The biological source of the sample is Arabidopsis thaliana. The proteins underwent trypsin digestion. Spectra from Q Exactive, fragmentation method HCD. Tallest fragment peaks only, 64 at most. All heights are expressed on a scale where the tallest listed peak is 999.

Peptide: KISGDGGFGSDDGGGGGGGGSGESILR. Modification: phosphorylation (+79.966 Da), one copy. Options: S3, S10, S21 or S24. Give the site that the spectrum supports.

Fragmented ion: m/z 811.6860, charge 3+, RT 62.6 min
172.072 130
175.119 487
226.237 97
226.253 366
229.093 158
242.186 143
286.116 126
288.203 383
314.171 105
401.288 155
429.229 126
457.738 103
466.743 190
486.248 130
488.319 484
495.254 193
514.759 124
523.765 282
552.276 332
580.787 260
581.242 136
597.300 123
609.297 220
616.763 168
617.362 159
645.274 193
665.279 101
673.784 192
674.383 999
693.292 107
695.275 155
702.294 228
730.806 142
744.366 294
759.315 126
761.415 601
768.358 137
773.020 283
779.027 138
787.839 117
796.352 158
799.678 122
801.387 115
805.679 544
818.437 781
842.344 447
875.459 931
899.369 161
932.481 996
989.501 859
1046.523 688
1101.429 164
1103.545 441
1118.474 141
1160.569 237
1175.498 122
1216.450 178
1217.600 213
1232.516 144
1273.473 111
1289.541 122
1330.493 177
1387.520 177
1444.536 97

The modification is placed on S3, which gives KIS(ph)GDGGFGSDDGGGGGGGGSGESILR. Fits S3, not S10: y19(2+) at 796.352, b8 at 842.344 and b9 at 899.369. The evidence from y9 at 875.459, y10 at 932.481 and y11 at 989.501 fits S3 and not S21. Take y6 at 674.383, y9 at 875.459 and y10 at 932.481: this evidence fits S3 and not S24.

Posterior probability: 0.99
Fragment ions: 175.119 (y1 +R), 288.203 (y2 +L), 401.288 (y3 +I), 488.319 (y4 +S), 617.362 (y5 +E), 674.383 (y6 +G), 761.415 (y7 +S), 818.437 (y8 +G), 875.459 (y9 +G), 932.481 (y10 +G), 466.743 (y10(2+)), 989.501 (y11 +G), 495.254 (y11(2+)), 1046.523 (y12 +G), 523.765 (y12(2+)), 1103.545 (y13 +G), 552.276 (y13(2+)), 1160.569 (y14 +G), 580.787 (y14(2+)), 609.297 (y15(2+) +G), 796.352 (y19(2+)), 242.186 (b2 +KI), 695.275 (b7), 842.344 (b8 +F), 899.369 (b9 +G), 1101.429 (b11 +SD), 1216.450 (b12 +D), 1273.473 (b13 +G), 1330.493 (b14 +G), 1387.520 (b15 +G), 1444.536 (b16 +G), 429.229 (y9-H2O(2+)), 457.738 (y10-H2O(2+)), 486.248 (y11-H2O(2+)), 514.759 (y12-H2O(2+)), 597.300 (b7-H3PO4), 744.366 (b8-H3PO4), 801.387 (b9-H3PO4), 1118.474 (b12-H3PO4), 1175.498 (b13-H3PO4), 1232.516 (b14-H3PO4), 616.763 (b14-H3PO4(2+)), 1289.541 (b15-H3PO4), 645.274 (b15-H3PO4(2+)), 673.784 (b16-H3PO4(2+)), 702.294 (b17-H3PO4(2+)), 730.806 (b18-H3PO4(2+)), 759.315 (b19-H3PO4(2+)), 779.027 (p-H3PO4(3+)), 805.679 (p-H2O(3+)), 172.072 (int. GGG), 229.093 (int. GGGG)